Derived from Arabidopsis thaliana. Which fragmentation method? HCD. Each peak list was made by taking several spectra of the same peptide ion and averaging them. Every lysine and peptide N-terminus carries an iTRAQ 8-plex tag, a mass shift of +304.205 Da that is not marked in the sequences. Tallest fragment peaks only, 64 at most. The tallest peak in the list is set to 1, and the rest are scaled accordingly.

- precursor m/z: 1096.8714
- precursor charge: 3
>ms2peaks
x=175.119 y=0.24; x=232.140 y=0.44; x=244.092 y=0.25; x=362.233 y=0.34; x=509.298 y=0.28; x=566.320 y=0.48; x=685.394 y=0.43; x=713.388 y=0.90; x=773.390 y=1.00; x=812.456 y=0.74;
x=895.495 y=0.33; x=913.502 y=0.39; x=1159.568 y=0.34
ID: GFGFVTMSDVDELNEAISALDGQNLEGR 90%
Calculated mass: 3287.5923 Da
Bonds covered: 10 of 27
Source protein: 31 kDa ribonucleoprotein, chloroplastic (CP31A, Q04836)
Species: Arabidopsis thaliana
Residues whose order the peaks leave open: M7-I17, S18-D21, G22-E26
Peak assignments: y1 at 175.119; y2 at 232.140; int(NE) at 244.092; b1 at 362.233; b2 at 509.298; b3 at 566.320; a4 at 685.394; b4 at 713.388; y7 at 773.390; b5 at 812.456; b6-H2O at 895.495; b6 at 913.502; y11 at 1159.568